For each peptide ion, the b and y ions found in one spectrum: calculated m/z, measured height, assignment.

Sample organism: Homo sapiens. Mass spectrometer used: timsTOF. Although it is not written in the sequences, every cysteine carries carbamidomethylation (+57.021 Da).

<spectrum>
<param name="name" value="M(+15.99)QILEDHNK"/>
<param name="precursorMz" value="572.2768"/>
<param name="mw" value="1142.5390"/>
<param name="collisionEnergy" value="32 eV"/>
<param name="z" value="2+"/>
<x>276.101 389.185 398.215 513.242 642.284 755.368 868.452 996.511</x>
<rel>100 87 77 53 70 51 60 81</rel>
<ann>"b2" "b3" "y3" "y4" "y5" "y6" "y7" "y8"</ann>
</spectrum>

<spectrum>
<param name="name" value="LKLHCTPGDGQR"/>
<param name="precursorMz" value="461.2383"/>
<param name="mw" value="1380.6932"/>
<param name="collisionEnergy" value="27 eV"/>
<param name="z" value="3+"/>
<x>242.186 315.154 360.199 377.207 475.226 514.222 532.247 570.764 629.300 634.812 652.360 730.348 753.408 890.378 1022.509</x>
<rel>18 35 27 31 20 59 80 29 100 26 32 16 15 18 33</rel>
<ann>"b2" "y6^2+" "y3" "b6^2+" "y4" "y9^2+" "y5" "y10^2+" "y6" "y11^2+" "b5" "y7" "b6" "y8" "b9"</ann>
</spectrum>

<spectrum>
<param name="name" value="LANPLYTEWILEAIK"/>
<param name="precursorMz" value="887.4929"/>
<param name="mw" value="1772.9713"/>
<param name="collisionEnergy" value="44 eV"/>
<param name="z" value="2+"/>
<x>396.224 573.361 686.445 872.524 1102.614 1265.678</x>
<rel>100 66 11 48 56 11</rel>
<ann>"b4" "y5" "y6" "y7" "y9" "y10"</ann>
</spectrum>

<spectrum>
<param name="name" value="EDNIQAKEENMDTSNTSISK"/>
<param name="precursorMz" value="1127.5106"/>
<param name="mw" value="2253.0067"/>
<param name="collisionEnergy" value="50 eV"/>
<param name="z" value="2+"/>
<x>359.120 472.204 671.299 837.431 928.437 952.458 1057.480 1455.627</x>
<rel>100 85 84 9 56 20 53 66</rel>
<ann>"b3" "b4" "b6" "y8" "b8" "y9" "b9" "y13"</ann>
</spectrum>